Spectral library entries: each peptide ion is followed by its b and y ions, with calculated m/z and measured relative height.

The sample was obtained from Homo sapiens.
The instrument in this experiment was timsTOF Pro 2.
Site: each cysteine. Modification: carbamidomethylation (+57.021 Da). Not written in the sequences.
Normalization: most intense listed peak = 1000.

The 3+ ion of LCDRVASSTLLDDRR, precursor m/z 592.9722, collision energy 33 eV
-----
223.63/696 = y3^2
389.15/478 = b3
401.70/887 = b7^2
446.25/557 = y3
561.27/530 = y4
616.83/1000 = y11^2
674.36/661 = y5
715.36/469 = b6
787.44/696 = y6
801.90/469 = b14^2
802.39/739 = b7
889.42/600 = b8
990.47/304 = b9
1062.55/809 = y9
1331.66/583 = b12
1446.69/400 = b13
-----

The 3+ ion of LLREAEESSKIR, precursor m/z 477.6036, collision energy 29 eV
-----
416.30/461 = y3
503.33/702 = y4
590.36/577 = y5
712.40/961 = b6
719.40/1000 = y6
848.45/615 = y7
-----

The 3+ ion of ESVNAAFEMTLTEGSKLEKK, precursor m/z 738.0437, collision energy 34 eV
-----
217.08/234 = b2
275.21/71 = y2
316.15/195 = b3
430.19/187 = b4
501.23/208 = b5
510.29/124 = y9^2
517.33/171 = y4
566.83/205 = y10^2
572.27/353 = b6
617.36/347 = y11^2
682.88/205 = y12^2
719.34/105 = b7
747.40/779 = y13^2
789.48/147 = y7
820.93/321 = y14^2
848.38/182 = b8
848.40/192 = b16^2
856.45/1000 = y15^2
891.97/734 = y16^2
918.53/189 = y8
948.99/619 = y17^2
998.52/142 = y18^2
1019.57/247 = y9
1042.04/350 = y19^2
1233.70/195 = y11
-----

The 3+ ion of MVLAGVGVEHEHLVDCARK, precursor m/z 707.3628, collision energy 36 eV
-----
231.12/149 = b2
344.20/339 = b3
415.24/523 = b4
472.26/362 = b5
534.28/253 = y4
571.33/477 = b6
630.31/385 = b12^2
632.81/305 = y10^2
649.31/408 = y5
686.86/569 = b13^2
746.87/546 = y12^2
748.38/149 = y6
775.38/546 = y13^2
824.91/523 = y14^2
853.43/948 = y15^2
888.94/1000 = y16^2
945.49/707 = y17^2
995.02/414 = y18^2
998.52/581 = y8
1127.56/333 = y9
1393.66/63 = y11
-----

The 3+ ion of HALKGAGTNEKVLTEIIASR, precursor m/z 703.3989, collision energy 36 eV
-----
209.10/537 = b2
262.15/768 = y2
333.19/596 = y3
446.27/708 = y4
450.28/371 = b4
554.30/351 = b11^2
559.36/702 = y5
578.34/338 = b6
603.83/788 = b12^2
660.38/636 = b13^2
688.40/411 = y6
710.90/616 = b14^2
737.42/708 = y13^2
775.42/517 = b15^2
789.45/1000 = y7
801.45/424 = y15^2
829.96/503 = y16^2
831.96/715 = b16^2
850.45/708 = b9
894.00/364 = y17^2
902.53/643 = y8
950.55/1000 = y18^2
979.50/364 = b10
986.07/583 = y19^2
1001.60/278 = y9
-----

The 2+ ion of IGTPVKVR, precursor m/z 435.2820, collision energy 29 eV
-----
272.16/158 = b3
274.19/142 = y2
402.28/465 = y3
501.35/454 = y4
598.40/1000 = y5
699.45/465 = y6
756.47/809 = y7
-----

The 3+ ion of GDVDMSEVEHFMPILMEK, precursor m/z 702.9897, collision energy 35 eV
-----
387.15/112 = b4
520.28/291 = y4
573.30/408 = y9^2
689.28/318 = b12^2
730.42/168 = y6
751.87/441 = y12^2
795.39/810 = y13^2
860.91/402 = y14^2
861.46/268 = y7
918.42/1000 = y15^2
1008.53/262 = y8
-----

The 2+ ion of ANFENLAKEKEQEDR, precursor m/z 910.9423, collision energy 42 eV
-----
462.20/1000 = b4
547.25/94 = y4
760.36/490 = b7
804.38/396 = y6
1245.64/583 = y10
1646.77/615 = b14
-----

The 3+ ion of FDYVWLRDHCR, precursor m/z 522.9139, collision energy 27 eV
-----
263.10/244 = b2
428.71/1000 = y6^2
472.21/273 = y3
521.75/402 = y7^2
548.27/282 = b8^2
571.29/598 = y8^2
587.24/303 = y4
652.82/748 = y9^2
710.33/461 = y10^2
711.31/350 = b5
-----